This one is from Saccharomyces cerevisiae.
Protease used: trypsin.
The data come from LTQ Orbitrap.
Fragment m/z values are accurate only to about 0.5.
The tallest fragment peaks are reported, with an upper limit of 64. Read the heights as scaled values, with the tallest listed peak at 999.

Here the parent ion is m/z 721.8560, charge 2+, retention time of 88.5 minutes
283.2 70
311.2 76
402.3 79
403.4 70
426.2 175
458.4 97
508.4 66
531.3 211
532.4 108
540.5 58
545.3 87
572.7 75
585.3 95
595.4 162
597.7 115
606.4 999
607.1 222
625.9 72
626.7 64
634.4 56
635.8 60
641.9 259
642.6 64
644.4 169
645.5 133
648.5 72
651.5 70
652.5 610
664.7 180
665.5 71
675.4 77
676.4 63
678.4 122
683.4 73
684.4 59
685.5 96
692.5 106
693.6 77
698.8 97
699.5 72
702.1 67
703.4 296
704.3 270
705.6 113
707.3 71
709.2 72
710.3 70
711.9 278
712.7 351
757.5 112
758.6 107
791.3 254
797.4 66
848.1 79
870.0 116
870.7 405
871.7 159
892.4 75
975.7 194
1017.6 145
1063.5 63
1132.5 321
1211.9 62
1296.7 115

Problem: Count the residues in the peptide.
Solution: Residue count: 12.

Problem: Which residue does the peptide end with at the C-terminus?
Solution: K, lysine.

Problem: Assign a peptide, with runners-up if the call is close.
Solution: FYDFFAGSQNLK(+6.02) (confidence 99%)

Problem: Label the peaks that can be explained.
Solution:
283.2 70 a2
311.2 76 b2
402.3 79 n/a
403.4 70 n/a
426.2 175 b3
458.4 97 n/a
508.4 66 y4
531.3 211 n/a
532.4 108 n/a
540.5 58 n/a
545.3 87 a4
572.7 75 n/a
585.3 95 n/a
595.4 162 y5
597.7 115 n/a
606.4 999 n/a
607.1 222 n/a
625.9 72 n/a
626.7 64 n/a
634.4 56 y6-H2O
635.8 60 n/a
641.9 259 n/a
642.6 64 n/a
644.4 169 n/a
645.5 133 n/a
648.5 72 y11 2+
651.5 70 n/a
652.5 610 y6
664.7 180 n/a
665.5 71 n/a
675.4 77 n/a
676.4 63 n/a
678.4 122 n/a
683.4 73 n/a
684.4 59 n/a
685.5 96 n/a
692.5 106 n/a
693.6 77 n/a
698.8 97 n/a
699.5 72 n/a
702.1 67 b5-H2O
703.4 296 n/a
704.3 270 n/a
705.6 113 n/a
707.3 71 n/a
709.2 72 n/a
710.3 70 n/a
711.9 278 n/a
712.7 351 p-H2O 2+
757.5 112 n/a
758.6 107 n/a
791.3 254 b6
797.4 66 n/a
848.1 79 n/a
870.0 116 n/a
870.7 405 y8
871.7 159 y8 isotope
892.4 75 n/a
975.7 194 n/a
1017.6 145 y9
1063.5 63 b9
1132.5 321 y10
1211.9 62 n/a
1296.7 115 n/a

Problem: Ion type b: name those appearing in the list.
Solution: b2, b3, b6 and b9.

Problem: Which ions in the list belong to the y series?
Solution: y4, y5, y6, y8, y9, y10 and y11.

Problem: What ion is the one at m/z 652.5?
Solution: Identity of m/z 652.5: y6 - the last 6 residues (GSQNLK), charge 1+.

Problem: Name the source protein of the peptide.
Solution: Glycerol-3-phosphate dehydrogenase, mitochondrial (GUT2, P32191), residues 177 to 188.